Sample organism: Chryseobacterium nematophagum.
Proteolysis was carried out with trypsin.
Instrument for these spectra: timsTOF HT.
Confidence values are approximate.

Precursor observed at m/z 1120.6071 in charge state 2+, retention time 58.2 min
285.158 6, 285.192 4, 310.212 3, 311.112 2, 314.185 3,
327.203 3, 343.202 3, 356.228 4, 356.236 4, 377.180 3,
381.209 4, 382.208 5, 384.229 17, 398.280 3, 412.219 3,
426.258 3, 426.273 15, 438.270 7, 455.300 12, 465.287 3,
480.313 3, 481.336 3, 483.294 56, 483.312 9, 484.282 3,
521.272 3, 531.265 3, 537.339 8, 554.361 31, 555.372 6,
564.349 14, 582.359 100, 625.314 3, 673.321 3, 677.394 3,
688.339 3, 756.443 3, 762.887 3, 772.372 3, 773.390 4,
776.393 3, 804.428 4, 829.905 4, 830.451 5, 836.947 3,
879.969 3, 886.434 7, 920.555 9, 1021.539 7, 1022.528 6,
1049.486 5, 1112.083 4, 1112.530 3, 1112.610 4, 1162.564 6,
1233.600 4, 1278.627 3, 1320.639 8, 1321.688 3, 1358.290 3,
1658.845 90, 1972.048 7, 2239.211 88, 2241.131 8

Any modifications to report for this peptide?
No reportable modification.

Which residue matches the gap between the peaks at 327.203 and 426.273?
It works out to 99.070, which fits valine (V) (residue mass 99.068).

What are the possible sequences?
1) VVAGVGVPQLSAIYNVYEYAK | 0.99

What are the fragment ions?
ion	m/z
int(AGVG)	285.158
b4	327.203
int(YNV)	377.180
y3	381.209
int(GVPQ)	382.208
b5	426.273
int(VPQL)	438.270
a6	455.300
b6-H2O	465.287
b6	483.294
b7-H2O	564.349
b7	582.359
y5	673.321
y7	886.434
b10	920.555
y19^2	1021.539
y8	1049.486
prec-NH3^2	1112.083
y9	1162.564
y10	1233.600
y11	1320.639
y14	1658.845

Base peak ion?
That peak, m/z 582.359, is b7: the first 7 residues (VVAGVGV), charge 1+.

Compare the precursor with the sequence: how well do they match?
The computed m/z is 1120.6017; the error is therefore +4.8 ppm.

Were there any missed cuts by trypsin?
Count: 0.

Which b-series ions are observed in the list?
b4, b5, b6, b7 and b10.